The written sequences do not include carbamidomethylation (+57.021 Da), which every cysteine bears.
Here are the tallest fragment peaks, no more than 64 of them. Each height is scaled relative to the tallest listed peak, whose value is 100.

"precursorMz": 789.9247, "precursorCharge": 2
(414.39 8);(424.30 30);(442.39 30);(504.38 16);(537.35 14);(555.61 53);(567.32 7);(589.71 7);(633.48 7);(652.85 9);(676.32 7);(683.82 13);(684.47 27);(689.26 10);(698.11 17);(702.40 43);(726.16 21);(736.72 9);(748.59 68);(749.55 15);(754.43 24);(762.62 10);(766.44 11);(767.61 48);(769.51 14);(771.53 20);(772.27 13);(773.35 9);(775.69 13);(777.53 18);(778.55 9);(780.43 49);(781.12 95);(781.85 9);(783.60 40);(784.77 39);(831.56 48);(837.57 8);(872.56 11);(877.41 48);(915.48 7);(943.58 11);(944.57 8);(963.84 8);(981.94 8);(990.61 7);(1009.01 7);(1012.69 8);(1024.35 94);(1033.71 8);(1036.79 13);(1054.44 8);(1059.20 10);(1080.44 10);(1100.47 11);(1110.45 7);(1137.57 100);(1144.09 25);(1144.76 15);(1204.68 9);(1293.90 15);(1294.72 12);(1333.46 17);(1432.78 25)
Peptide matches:
1. ALTGVIFEPFEEVK	0.99
Modified residues: none; Formula: C75H115N15O22; Calculated mass: 1577.8341 Da; Precursor mass error: +0.5 ppm; Explained intensity: 57%; Observed mass: 1577.835 Da; Residues whose order the peaks leave open: G4-V5, P9-F10, E12-V13
Peak labels: a5 = 414.39, b5-H2O = 424.30, b5 = 442.39, y4 = 504.38, b6-H2O = 537.35, b6 = 555.61, y5-H2O = 633.48, b7-H2O = 684.47, y12^2 = 698.11, b7 = 702.40, y6 = 748.59, y6+i = 749.55, y13^2 = 754.43, parent-H2O^2 = 781.12, b8 = 831.56, y7 = 877.41, y8 = 1024.35, y9 = 1137.57, b11 = 1204.68, y11 = 1293.90, y11+i = 1294.72, b13 = 1432.78

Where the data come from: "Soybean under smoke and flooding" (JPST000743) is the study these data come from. Conditions of this sample: organism: Glycine max. Cleaved with trypsin. Instrument used: LTQ Orbitrap. Fragment tolerance: 0.5 m/z.